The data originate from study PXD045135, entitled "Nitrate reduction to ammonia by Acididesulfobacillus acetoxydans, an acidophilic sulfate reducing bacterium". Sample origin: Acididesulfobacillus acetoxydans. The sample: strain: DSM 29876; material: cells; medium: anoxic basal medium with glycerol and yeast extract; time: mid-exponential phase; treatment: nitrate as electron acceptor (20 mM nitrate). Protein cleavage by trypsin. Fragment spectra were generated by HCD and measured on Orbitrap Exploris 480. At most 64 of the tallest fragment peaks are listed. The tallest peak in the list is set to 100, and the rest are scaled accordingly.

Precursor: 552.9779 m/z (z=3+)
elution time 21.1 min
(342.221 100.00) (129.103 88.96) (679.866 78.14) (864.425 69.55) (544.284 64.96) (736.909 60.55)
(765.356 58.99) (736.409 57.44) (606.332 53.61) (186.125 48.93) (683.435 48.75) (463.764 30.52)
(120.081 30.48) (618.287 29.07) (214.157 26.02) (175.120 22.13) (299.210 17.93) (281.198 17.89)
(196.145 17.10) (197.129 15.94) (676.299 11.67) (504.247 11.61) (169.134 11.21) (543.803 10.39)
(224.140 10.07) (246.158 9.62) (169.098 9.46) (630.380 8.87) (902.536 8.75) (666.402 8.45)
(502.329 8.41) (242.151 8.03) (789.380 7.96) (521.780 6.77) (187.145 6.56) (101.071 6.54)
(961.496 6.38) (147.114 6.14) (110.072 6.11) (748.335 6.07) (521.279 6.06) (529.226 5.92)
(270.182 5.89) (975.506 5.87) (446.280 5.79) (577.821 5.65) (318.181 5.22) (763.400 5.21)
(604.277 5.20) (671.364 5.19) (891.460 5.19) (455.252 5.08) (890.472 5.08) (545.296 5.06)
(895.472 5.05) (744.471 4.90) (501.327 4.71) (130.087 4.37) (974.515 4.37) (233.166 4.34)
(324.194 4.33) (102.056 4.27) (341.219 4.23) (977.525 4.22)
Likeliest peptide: GKLFGLDQDPAAIRR - 99%
Modifications: none | Share of listed intensity explained: 50% | Bond coverage: 8 of 14 | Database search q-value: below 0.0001 | Source protein: Ribosomal RNA small subunit methyltransferase H (rsmH, A0A8S0XCW9) | Location: 112-126 | Organism: Acididesulfobacillus acetoxydans | Precursor neutral mass: 1655.912 Da | Residues whose order the peaks leave open: G1-K2, Q8-D9, P10-R14
Ion assignments:
175.120	y(1) +R
683.435	y(6)
342.221	y(6)++
463.764	y(8)++ +QD
521.279	y(9)++ +D
577.821	y(10)++ +L
606.332	y(11)++ +G
679.866	y(12)++ +F
736.409	y(13)++ +L
186.125	b(2) +GK
299.210	b(3) +L
446.280	b(4) +F
455.252	y(8)-NH3++
169.098	b(2)-NH3
281.198	b(3)-H2O
318.181	LFG internal
101.071	imm Q
120.081	imm F
521.780	y(9)++ isotope
736.909	y(13)++ isotope
Another precursor seems to contribute: QIVFNEEAR, 2+, precursor 553.29. Ions: b(2) 242.151, y(2) 246.158, b(3) 341.219, y(4) 504.247, y(5) 618.287, y(6) 765.356, y(7) 864.425